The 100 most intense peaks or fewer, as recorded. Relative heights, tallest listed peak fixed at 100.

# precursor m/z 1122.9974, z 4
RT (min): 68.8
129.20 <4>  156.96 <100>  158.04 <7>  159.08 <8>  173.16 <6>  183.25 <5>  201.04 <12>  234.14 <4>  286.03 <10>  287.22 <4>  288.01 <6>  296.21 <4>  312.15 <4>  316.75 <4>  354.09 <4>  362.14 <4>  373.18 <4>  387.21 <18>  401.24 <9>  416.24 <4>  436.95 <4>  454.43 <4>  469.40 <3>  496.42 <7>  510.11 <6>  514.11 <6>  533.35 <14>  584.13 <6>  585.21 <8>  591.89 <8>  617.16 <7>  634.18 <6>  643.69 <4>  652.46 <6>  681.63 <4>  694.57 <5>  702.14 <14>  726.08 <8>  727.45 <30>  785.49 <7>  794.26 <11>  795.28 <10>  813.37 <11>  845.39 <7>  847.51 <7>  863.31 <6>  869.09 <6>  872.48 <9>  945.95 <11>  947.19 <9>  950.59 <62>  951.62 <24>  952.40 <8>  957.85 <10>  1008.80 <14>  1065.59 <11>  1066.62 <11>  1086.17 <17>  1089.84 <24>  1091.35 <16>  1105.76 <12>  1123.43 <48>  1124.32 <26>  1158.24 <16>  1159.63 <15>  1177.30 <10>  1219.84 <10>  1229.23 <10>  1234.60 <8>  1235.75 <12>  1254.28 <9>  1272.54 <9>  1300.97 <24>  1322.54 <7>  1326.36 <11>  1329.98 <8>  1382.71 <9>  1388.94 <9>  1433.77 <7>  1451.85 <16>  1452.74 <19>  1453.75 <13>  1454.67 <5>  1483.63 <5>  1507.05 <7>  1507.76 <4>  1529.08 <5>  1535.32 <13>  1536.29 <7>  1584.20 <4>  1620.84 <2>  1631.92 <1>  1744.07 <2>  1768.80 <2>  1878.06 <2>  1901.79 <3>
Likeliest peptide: unidentified
Observed mass: 4487.960 Da

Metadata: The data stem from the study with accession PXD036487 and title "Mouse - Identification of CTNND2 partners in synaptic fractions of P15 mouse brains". This sample is of Mus musculus origin. Peptides were generated by digestion with trypsin. Setup: Orbitrap Fusion, HCD. MS2 resolution: low (0.5 m/z tolerance).